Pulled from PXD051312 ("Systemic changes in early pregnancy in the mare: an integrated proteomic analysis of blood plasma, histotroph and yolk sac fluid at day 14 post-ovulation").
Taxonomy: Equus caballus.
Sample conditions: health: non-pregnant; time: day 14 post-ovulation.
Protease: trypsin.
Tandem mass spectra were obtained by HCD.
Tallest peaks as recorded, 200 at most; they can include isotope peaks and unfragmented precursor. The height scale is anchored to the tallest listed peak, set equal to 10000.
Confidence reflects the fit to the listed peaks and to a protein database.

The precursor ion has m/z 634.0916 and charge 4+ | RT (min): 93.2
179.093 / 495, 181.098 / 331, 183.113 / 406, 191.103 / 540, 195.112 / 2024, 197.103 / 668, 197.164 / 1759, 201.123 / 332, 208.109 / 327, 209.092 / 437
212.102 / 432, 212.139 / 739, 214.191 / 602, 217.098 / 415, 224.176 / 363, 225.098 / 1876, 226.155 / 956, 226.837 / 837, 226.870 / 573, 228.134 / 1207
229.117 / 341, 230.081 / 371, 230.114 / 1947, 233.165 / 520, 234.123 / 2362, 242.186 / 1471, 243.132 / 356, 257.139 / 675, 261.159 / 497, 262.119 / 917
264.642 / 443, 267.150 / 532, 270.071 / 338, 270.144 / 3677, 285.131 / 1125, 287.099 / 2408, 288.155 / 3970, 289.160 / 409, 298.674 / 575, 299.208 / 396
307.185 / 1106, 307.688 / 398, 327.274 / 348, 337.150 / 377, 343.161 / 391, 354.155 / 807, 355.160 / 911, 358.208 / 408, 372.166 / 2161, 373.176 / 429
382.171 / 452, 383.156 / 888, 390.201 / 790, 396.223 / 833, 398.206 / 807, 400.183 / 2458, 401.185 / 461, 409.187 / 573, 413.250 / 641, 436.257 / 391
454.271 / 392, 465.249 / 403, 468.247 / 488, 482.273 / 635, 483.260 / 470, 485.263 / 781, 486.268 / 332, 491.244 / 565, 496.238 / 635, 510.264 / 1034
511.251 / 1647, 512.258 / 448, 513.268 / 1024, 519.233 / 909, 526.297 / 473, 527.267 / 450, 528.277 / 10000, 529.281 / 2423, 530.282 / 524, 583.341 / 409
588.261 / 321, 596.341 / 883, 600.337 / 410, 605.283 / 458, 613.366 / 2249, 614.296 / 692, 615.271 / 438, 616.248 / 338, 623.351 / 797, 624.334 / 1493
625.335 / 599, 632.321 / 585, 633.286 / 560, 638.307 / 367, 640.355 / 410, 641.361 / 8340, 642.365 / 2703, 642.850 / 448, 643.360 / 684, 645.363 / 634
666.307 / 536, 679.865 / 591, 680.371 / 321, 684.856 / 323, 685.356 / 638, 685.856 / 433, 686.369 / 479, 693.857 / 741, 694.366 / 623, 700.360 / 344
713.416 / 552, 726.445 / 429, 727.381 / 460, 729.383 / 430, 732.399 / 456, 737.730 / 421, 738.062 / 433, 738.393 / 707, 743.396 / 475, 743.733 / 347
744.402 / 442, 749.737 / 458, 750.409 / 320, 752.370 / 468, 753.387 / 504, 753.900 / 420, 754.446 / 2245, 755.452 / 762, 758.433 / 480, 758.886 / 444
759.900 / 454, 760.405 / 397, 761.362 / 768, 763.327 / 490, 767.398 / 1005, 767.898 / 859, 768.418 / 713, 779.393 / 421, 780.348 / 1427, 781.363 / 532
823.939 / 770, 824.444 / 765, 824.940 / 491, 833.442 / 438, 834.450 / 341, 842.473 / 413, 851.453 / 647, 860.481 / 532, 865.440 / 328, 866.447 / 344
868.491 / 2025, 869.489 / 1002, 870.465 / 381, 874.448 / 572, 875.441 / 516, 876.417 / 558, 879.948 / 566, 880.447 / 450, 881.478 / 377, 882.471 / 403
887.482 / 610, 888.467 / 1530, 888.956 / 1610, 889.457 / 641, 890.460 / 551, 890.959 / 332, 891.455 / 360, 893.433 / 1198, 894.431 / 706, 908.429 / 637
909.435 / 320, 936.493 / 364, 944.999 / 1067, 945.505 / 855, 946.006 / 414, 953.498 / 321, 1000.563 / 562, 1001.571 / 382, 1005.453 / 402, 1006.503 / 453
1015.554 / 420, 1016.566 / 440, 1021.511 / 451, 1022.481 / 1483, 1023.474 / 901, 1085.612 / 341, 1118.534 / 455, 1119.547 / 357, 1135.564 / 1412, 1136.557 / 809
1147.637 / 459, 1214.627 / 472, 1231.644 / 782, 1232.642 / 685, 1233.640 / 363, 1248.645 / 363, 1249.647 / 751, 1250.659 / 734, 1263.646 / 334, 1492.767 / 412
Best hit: KIGNDLLNFFSHFIELKTQPAT (confident)
Chemical formula: C118H181N29O33
Precursor mass error: -0.1 ppm
Share of listed intensity explained: 60%
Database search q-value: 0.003
Protein: Apolipoprotein A-II (APOA2, P83704)
Protein positions: 55-76
Neutral mass: 2532.337 Da
Order taken from the database: K1-I2, K17-Q19, A21-T22
Assigned peaks: y2 (191.10), int(SH-CO) (197.10), int(DL-CO) (201.12), int(TQ-H2O) (212.10), a2 (214.19), b2-H2O (224.18), int(SH) (225.10), int(LN) (228.13), int(DL) (229.12), int(TQ) (230.11), int(FI-CO) (233.17), int(NF-CO) (234.12), b2 (242.19), int(IE) (243.13), int(FI) (261.16), int(NF) (262.12), b5++ (264.64), y3-H2O (270.14), int(GND) (287.10), y3 (288.16), y3 13C (289.16), b3 (299.21), int(NDL) (343.16), int(FSH-H2O) (354.16), int(KTQ) (358.21), int(FSH) (372.17), int(FIE) (390.20), b4-NH3 (396.22), y4-H2O (398.21), int(IGND) (400.18), int(IGND) 13C (401.19), int(NFF) (409.19), b4 (413.25), b5-H2O (510.26), b5-NH3 (511.25), b5-NH3 13C (512.26), int(FFSH) (519.23), b5 (528.28), b5 13C (529.28), b5 13C2 (530.28), a6 (613.37), b6-H2O (623.35), b6-NH3 (624.33), b6-NH3 13C (625.34), b6 (641.36), b6 13C (642.37), y11++ (642.85), y6 (645.36), b12-H2O++ (684.86), b12-NH3++ (685.36), b12-NH3++ 13C (685.86), y12++ (686.37), b12++ (693.86), a7 (726.45), b7 (754.45), b7 13C (755.45), y7 (758.43), b13-NH3++ (758.89), y13++ (759.90), y13++ 13C (760.41), b13++ (767.40), b13++ 13C (767.90), b14++ (823.94), b14++ 13C (824.44), b14++ 13C2 (824.94), y14++ (833.44), b8-NH3 (851.45), b8 (868.49), b8 13C (869.49), y8-NH3 (870.47), b15-NH3++ (879.95), b15-NH3++ 13C (880.45), y8 (887.48), b15++ (888.47), b16-NH3++ (936.49), b16++ (945.00), b16++ 13C (945.51), b16++ 13C2 (946.01), y9 (1000.56), y9 13C (1001.57), b9 (1015.55), b9 13C (1016.57), y10 (1147.64), b11-H2O (1231.64), b11-H2O 13C (1232.64), b11-H2O 13C2 (1233.64), b11 (1249.65), b11 13C (1250.66)